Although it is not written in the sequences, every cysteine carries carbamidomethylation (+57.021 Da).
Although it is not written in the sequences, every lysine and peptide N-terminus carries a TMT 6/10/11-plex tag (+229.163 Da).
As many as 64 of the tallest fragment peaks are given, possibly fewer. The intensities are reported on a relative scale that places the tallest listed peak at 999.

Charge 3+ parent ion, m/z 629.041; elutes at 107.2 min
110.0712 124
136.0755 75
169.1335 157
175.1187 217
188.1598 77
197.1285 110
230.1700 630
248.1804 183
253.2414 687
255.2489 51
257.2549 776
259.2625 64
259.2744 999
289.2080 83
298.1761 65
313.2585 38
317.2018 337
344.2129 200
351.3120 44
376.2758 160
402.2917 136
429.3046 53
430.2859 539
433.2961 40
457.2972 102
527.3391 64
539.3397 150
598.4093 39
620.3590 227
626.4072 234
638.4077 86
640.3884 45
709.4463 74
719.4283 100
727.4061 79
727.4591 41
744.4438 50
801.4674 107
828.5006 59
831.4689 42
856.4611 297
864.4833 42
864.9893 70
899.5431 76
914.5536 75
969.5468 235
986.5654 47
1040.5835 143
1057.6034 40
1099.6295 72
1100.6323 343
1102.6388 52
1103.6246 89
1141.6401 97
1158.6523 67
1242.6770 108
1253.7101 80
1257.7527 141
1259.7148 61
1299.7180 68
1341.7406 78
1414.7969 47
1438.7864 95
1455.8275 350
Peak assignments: 175.12 -> y1+ | 744.44 -> y7+ | 986.57 -> y9+ | 1057.60 -> y10+ | 1158.65 -> y11+ | 1259.71 -> y12+ | 1455.83 -> y14+ | 317.20 -> b1+ | 430.29 -> b2+ | 527.34 -> b3+ | 626.41 -> b4+ | 727.46 -> b5+ | 828.50 -> b6+ | 899.54 -> b7+ | 640.39 -> y6-NH3+ | 856.46 -> y8-NH3+ | 969.55 -> y9-NH3+ | 1040.58 -> y10-NH3+ | 1141.64 -> y11-NH3+ | 1242.68 -> y12-NH3+ | 1341.74 -> y13-NH3+ | 1438.79 -> y14-NH3+ | 709.45 -> b5-H2O+ | 289.21 -> a1+ | 402.29 -> a2+ | 598.41 -> a4+ | 298.18 -> int PVT | 230.17 -> tag ion
Best hit: SIPVTTAIESGRVVAR (confidence 99%)
Modified residues: only the fixed ones | Formula: C79[13C]4H146N23[15N]O25 | Theoretical neutral mass: 1884.0996 Da | Share of listed intensity explained: 43% | Cleavages seen: 9 of 15 | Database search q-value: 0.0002 | Observed mass: 1884.101 Da | Order taken from the database: I8-E9, S10-A15

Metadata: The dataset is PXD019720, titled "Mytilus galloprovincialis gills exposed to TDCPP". Sampled organism(s): Mytilus galloprovincialis. Sample conditions: run type: fraction series; material: gills; mixed conditions: control, solvent control (acetone) and TDCPP 10 µg/L at 7 and 28 days; extract: high pH reversed-phase peptide fraction; fraction: fraction 7. The enzyme used for digestion was trypsin. Analysis was carried out on LTQ Orbitrap Elite.